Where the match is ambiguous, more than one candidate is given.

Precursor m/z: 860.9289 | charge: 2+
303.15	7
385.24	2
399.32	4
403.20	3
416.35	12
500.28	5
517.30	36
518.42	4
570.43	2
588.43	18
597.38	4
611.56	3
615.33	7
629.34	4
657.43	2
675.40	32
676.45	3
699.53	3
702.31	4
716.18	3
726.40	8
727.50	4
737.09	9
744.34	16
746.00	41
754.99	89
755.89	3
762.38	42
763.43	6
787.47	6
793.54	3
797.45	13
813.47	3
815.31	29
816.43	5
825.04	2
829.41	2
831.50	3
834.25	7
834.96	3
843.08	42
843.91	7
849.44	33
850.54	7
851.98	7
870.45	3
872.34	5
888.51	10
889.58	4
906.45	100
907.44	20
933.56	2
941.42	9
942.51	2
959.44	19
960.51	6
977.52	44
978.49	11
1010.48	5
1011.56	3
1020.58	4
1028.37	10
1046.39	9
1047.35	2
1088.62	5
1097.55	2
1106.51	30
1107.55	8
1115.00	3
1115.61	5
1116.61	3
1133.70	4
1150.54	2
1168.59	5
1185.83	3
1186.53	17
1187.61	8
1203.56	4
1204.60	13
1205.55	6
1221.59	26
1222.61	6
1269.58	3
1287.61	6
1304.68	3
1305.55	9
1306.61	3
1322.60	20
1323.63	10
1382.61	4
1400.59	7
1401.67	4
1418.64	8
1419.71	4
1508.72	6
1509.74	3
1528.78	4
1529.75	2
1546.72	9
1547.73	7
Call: LVWTDEAGSSSATLQR
ID confidence: fairly confident
Competing matches: none in contention
PTMs: none; Formula: C73H117N21O27; Monoisotopic mass: 1719.8428 Da; Error: +0.3 ppm; Cleavages seen: 14 of 15
Peak assignments:
mz,ion
906.45,y9+
754.99,y14++
977.52,y10+
762.38,y7+
746.00,y14-H2O++
517.30,y4+
849.44,y8+
675.40,y6+
1106.51,y11+
815.31,b7+
1221.59,y12+
907.44,y9+ iso1
1322.60,y13+
959.44,b9+
588.43,y5+
1186.53,b12-H2O+
744.34,b6+
797.45,b7-H2O+
1204.60,b12+
416.35,y3+
978.49,y10+ iso1
1028.37,b10-H2O+
888.51,y9-H2O+
1323.63,y13+ iso1
1546.72,b15+
1305.55,b13+
941.42,b9-H2O+
1046.39,b10+
1107.55,y11+ iso1
1187.61,b12-H2O+ iso1
726.40,b6-H2O+
1418.64,b14+
1547.73,b15+ iso1
303.15,y2+
850.54,y8+ iso1
615.33,b5+
1400.59,b14-H2O+
1222.61,y12+ iso1
787.47,a7+
1205.55,b12+ iso1
1508.72,y14+
763.43,y7+ iso1
1287.61,b13-H2O+
872.34,b8+
816.43,b7+ iso1
1088.62,y11-H2O+
1203.56,y12-H2O+
1419.71,b14+ iso1
1528.78,b15-H2O+
727.50,b6-H2O+ iso1
889.58,y9-H2O+ iso1
518.42,y4+ iso1
597.38,b5-H2O+
1401.67,b14-H2O+ iso1
676.45,y6+ iso1
1509.74,y14+ iso1
1306.61,b13+ iso1
1304.68,y13-H2O+
831.50,y8-H2O+
1047.35,b10+ iso1
942.51,b9-H2O+ iso1
657.43,y6-H2O+

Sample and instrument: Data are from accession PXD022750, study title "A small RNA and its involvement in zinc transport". The sample is from Haloferax volcanii. The sample: strain: H66; genotype: wild type; material: cells; extract: cytosolic fraction; medium: Hv-Ca medium with uracil; time: exponential phase (OD650 0.6-0.74). Proteins were proteolysed with trypsin. MS2 spectra: CID, acquired on LTQ Orbitrap Velos. MS2 resolution: low (0.5 m/z tolerance).